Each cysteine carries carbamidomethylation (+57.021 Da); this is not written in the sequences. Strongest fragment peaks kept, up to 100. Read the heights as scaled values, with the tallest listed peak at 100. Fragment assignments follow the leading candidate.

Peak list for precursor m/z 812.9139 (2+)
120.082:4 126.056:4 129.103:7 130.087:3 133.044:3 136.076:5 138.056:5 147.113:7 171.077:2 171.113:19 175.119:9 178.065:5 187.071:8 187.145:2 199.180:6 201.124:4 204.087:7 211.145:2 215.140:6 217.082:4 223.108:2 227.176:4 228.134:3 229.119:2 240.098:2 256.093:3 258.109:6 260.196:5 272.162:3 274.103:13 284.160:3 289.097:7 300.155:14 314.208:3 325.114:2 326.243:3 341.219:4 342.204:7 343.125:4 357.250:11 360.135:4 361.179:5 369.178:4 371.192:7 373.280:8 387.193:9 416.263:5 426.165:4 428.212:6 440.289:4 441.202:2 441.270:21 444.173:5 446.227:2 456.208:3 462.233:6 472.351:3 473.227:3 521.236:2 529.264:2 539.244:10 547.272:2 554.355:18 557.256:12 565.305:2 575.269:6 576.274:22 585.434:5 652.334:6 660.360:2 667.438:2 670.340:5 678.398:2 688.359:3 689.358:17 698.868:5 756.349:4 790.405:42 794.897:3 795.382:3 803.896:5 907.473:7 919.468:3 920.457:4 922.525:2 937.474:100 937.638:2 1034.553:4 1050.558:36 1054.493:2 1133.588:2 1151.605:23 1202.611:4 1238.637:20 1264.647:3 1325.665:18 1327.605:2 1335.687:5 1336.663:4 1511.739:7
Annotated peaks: none
Interpretation: unidentified
Precursor neutral mass: 1623.813 Da

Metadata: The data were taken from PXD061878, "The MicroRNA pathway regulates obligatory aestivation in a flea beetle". Sample from Psylliodes chrysocephalus. Conditions of this sample: material: whole body, adult females (pool of 4). Proteolysis was carried out with trypsin. For these measurements the instrument was Q Exactive and fragmentation was done by HCD.